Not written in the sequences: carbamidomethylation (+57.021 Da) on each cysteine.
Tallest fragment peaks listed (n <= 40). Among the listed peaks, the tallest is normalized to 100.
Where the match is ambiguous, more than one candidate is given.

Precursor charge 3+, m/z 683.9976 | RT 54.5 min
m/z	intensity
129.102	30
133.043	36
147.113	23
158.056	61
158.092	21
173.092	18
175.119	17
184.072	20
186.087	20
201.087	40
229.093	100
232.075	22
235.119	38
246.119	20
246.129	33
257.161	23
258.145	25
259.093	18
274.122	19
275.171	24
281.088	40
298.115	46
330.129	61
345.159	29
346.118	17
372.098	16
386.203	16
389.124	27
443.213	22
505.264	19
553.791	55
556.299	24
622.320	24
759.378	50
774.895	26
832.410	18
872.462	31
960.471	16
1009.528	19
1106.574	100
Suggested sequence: (+43.01)-NACLAEELPHIHAFEQK (secure)
Modifications: carbamylation on the N-terminus
Error: -1.4 ppm
Backbone bonds with an ion: 11 of 16
Protein match: BolA-like protein 2 (BOLA2, Q9H3K6)
Identified fragments:
129.102	30	y1-H2O
133.043	36	imm C(cam)
147.113	23	y1
158.056	61	b1
158.092	21	unassigned
173.092	18	int AE-CO
175.119	17	unassigned
184.072	20	unassigned
186.087	20	unassigned
201.087	40	int AE
229.093	100	b2
232.075	22	int AC
235.119	38	int PH
246.119	20	unassigned
246.129	33	int CL-CO
257.161	23	y2-H2O
258.145	25	y2-NH3
259.093	18	int EE
274.122	19	int CL
275.171	24	y2
281.088	40	unassigned
298.115	46	unassigned
330.129	61	int AEE
345.159	29	int ACL
346.118	17	unassigned
372.098	16	b3-NH3
386.203	16	y3-H2O
389.124	27	b3
443.213	22	int LAEE
505.264	19	y8++
553.791	55	y9++
556.299	24	int PHIHA
622.320	24	y5
759.378	50	y6
774.895	26	y13++
832.410	18	unassigned
872.462	31	y7
960.471	16	unassigned
1009.528	19	y8
1106.574	100	y9

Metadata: Source species: Homo sapiens. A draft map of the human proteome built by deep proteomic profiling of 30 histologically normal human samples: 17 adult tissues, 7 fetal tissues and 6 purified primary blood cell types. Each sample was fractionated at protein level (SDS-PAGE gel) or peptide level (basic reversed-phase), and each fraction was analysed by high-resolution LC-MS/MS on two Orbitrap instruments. The sample: clinical group: histologically normal; time: adult; material: monocytes; extract: basic reversed-phase peptide fractionation; method: basic reversed-phase fractionation, LTQ Orbitrap Elite; fraction: 08. Precursor fragmentation: HCD.